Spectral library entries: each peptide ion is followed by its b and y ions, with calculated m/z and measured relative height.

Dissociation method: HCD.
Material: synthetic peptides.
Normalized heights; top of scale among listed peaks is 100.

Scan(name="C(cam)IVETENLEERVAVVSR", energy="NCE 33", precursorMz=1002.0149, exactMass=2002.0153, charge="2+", peak_list={175.119: (76, "y_1"), 262.151: (22, "y_2"), 274.122: (100, "b_2"), 361.219: (23, "y_3"), 373.190: (43, "b_3"), 458.272: (9, "y_8(2+)"), 502.233: (20, "b_4"), 531.325: (8, "y_5"), 630.393: (23, "y_6"), 636.357: (67, "y_11(2+)"), 751.402: (62, "y_13(2+)"), 786.494: (21, "y_7"), 915.537: (32, "y_8")})

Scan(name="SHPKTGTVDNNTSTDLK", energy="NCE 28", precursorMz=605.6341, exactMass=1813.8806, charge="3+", peak_list={147.113: (4, "y_1"), 225.098: (78, "b_2"), 260.197: (19, "y_2"), 322.151: (1, "b_3"), 355.185: (1, "b_7(2+)"), 375.224: (1, "y_3"), 404.719: (3, "b_8(2+)"), 446.722: (1, "y_8(2+)"), 450.246: (1, "b_4"), 462.233: (6, "b_9(2+)"), 476.271: (3, "y_4"), 519.254: (2, "b_10(2+)"), 551.294: (1, "b_5"), 553.770: (1, "y_10(2+)"), 563.304: (10, "y_5"), 576.276: (3, "b_11(2+)"), 604.294: (1, "y_11(2+)"), 608.315: (1, "b_6"), 626.799: (2, "b_12(2+)"), 664.351: (12, "y_6"), 670.315: (1, "b_13(2+)"), 683.328: (1, "y_13(2+)"), 709.363: (2, "b_7"), 720.839: (1, "b_14(2+)"), 747.376: (2, "y_14(2+)"), 795.902: (100, "y_15(2+)"), 808.431: (3, "b_8"), 834.895: (1, "b_16(2+)"), 892.437: (8, "y_8"), 923.458: (3, "b_9"), 1007.464: (9, "y_9"), 1037.501: (1, "b_10"), 1106.532: (2, "y_10"), 1264.602: (1, "y_12"), 1365.649: (3, "y_13")})

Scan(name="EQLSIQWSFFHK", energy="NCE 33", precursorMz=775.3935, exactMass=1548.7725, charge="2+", peak_list={147.113: (91, "y_1"), 258.108: (100, "b_2"), 284.172: (63, "y_2"), 371.193: (25, "b_3"), 431.240: (47, "y_3"), 578.309: (26, "y_4"), 665.341: (39, "y_5"), 851.420: (77, "y_6"), 979.478: (45, "y_7"), 1092.562: (26, "y_8"), 1179.595: (80, "y_9"), 1292.679: (42, "y_10")})

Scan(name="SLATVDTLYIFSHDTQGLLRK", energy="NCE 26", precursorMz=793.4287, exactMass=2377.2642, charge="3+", peak_list={147.113: (4, "y_1"), 201.123: (49, "b_2"), 272.160: (20, "b_3"), 373.208: (6, "b_4"), 651.352: (5, "y_11(2+)"), 707.894: (6, "y_12(2+)"), 789.425: (19, "y_13(2+)"), 845.967: (8, "y_14(2+)"), 896.491: (18, "y_15(2+)"), 954.005: (59, "y_16(2+)"), 1003.539: (43, "y_17(2+)"), 1054.063: (53, "y_18(2+)"), 1089.581: (100, "y_19(2+)")})

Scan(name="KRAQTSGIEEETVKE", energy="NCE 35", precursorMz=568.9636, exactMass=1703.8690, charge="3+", peak_list={148.060: (57, "y_1"), 276.155: (100, "y_2"), 285.203: (4, "b_2"), 293.177: (3, "b_5(2+)"), 336.693: (7, "b_6(2+)"), 356.240: (2, "b_3"), 365.204: (22, "b_7(2+)"), 375.224: (17, "y_3"), 421.746: (25, "b_8(2+)"), 476.271: (22, "y_4"), 484.299: (11, "b_4"), 486.267: (18, "b_9(2+)"), 550.788: (22, "b_10(2+)"), 585.347: (8, "b_5"), 605.314: (22, "y_5"), 615.310: (22, "b_11(2+)"), 665.833: (21, "b_12(2+)"), 672.379: (11, "b_6"), 715.368: (11, "b_13(2+)"), 729.400: (86, "b_7"), 734.357: (39, "y_6"), 842.484: (28, "b_8"), 863.399: (54, "y_7"), 971.527: (14, "b_9"), 976.483: (3, "y_8"), 1033.505: (9, "y_9"), 1100.569: (3, "b_10")})

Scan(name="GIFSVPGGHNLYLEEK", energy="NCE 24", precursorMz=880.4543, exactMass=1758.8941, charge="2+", peak_list={147.113: (2, "y_1"), 171.113: (3, "b_2"), 276.155: (4, "y_2"), 318.181: (7, "b_3"), 405.213: (11, "b_4"), 504.282: (6, "b_5"), 518.282: (2, "y_4"), 551.780: (1, "y_9(2+)"), 580.291: (1, "y_10(2+)"), 601.334: (1, "b_6"), 628.817: (43, "y_11(2+)"), 678.351: (6, "y_12(2+)"), 678.359: (6, "b_13(2+)"), 681.345: (2, "y_5"), 715.377: (1, "b_8"), 721.867: (5, "y_13(2+)"), 794.429: (1, "y_6"), 795.402: (10, "y_14(2+)"), 807.402: (1, "b_15(2+)"), 851.944: (1, "y_15(2+)"), 852.436: (3, "b_9"), 908.472: (2, "y_7"), 966.479: (1, "b_10"), 1045.531: (1, "y_8"), 1079.563: (1, "b_11"), 1102.553: (2, "y_9"), 1159.574: (4, "y_10"), 1242.627: (2, "b_12"), 1256.627: (100, "y_11"), 1355.695: (4, "y_12"), 1355.711: (4, "b_13"), 1442.727: (2, "y_13"), 1484.753: (2, "b_14"), 1589.796: (1, "y_14"), 1613.796: (1, "b_15")})